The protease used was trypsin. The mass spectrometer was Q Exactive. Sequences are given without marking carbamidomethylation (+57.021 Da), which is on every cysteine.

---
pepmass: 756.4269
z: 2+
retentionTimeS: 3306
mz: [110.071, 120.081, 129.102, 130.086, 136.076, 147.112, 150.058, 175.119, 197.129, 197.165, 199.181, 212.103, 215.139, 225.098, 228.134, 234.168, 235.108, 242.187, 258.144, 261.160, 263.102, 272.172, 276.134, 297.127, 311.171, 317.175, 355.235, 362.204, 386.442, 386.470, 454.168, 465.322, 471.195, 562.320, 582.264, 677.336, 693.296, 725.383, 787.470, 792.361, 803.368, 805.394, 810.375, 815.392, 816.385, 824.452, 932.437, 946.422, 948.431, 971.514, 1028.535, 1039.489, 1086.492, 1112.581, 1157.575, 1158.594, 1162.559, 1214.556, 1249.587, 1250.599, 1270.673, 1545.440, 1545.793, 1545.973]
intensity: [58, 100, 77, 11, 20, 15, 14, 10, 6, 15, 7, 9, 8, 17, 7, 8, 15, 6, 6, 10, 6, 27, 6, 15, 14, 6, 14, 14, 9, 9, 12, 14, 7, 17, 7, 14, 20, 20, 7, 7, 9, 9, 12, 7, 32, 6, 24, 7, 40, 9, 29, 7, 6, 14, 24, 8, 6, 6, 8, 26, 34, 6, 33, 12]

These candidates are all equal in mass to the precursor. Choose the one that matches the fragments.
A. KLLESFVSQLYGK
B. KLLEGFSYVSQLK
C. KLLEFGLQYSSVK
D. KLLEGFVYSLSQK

Pick D, KLLEGFVYSLSQK. The number of matched b and y ions is 5 for A, 7 for B, 6 for C and 11 for D.

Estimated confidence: 99%
Matched peaks: 120.081 Imm-F | 129.102 y(1)-H2O | 130.086 y(1)-NH3 | 136.076 Imm-Y | 147.112 y(1) | 242.187 b(2) | 258.144 y(2)-NH3 | 362.204 y(3) | 562.320 y(5) | 725.383 y(6) | 787.470 b(7) | 824.452 y(7) | 971.514 y(8) | 1028.535 y(9) | 1157.575 y(10) | 1270.673 y(11)